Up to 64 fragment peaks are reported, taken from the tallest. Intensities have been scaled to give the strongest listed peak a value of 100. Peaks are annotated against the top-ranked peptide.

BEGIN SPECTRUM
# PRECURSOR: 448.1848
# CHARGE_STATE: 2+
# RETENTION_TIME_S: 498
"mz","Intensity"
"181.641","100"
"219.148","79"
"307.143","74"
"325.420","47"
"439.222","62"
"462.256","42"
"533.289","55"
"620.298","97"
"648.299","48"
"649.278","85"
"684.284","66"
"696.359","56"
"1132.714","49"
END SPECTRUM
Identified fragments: 307.143 y2, 620.298 y5
Rank 1: DC[+57.0215]EAIC[+57.0215]K (prob. 90%)
Theoretical neutral mass: 894.3575 Da | Matched intensity: 20% | Backbone bonds with an ion: 2 of 6 | Measured neutral mass: 894.355 Da | Residues whose order the peaks leave open: D1-C2, E3-I5, C6-K7

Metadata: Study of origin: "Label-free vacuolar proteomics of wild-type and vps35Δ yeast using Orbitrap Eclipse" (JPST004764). Sample origin: Saccharomyces cerevisiae. Recorded for this sample: strain: BY4741; material: isolated vacuoles; genotype: vps35 deletion; time: stationary phase. Digestion of the proteins employed trypsin. Instrument: Orbitrap Eclipse (fragmentation by HCD).